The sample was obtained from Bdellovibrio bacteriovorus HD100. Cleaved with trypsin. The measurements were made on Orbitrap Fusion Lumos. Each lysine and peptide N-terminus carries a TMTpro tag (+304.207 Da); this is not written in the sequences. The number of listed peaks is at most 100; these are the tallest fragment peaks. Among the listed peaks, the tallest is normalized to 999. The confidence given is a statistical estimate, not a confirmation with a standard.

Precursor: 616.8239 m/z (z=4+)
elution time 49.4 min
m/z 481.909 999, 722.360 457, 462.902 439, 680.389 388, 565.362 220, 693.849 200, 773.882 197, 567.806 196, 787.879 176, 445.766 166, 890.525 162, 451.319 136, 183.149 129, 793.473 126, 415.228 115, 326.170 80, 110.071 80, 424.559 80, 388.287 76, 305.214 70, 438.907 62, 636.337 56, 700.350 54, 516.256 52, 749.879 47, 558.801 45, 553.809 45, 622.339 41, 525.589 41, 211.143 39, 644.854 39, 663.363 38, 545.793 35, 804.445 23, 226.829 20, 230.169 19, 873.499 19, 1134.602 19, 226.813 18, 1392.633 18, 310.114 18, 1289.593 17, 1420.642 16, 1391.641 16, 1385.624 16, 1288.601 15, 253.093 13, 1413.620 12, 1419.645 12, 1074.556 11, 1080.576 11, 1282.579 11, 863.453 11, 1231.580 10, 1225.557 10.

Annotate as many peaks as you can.
ion	m/z
y1 +K	451.319
y2 +N	565.362
y3 +D	680.389
y4 +L	793.473
y5 +P	890.525
y5(2+)	445.766
b5	863.453
b8 +IGT	1134.602
b8(2+)	567.806
b9(2+) +H	636.337
b9(3+)	424.559
b10(2+) +D	693.849
b10(3+)	462.902
b11(2+) +G	722.360
b11(3+)	481.909
b12(2+) +M	787.879
b12(3+)	525.589
y3-17	663.363
y5-17	873.499
b8-18(2+)	558.801
int. PL-28	183.149
int. PL	211.143
int. HD	253.093
int. HDG	310.114
int. PLD	326.170
H immonium	110.071
intact tag	305.214

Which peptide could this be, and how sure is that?
* GDRTEIGTHDGMPLDNK [0.99]

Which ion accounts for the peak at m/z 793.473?
m/z 793.473: y4, the last 4 residues (LDNK), charge 1+.

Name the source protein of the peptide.
NADH dehydrogenase I chain G (nuoG, Q6MIR8), residues 150 to 166.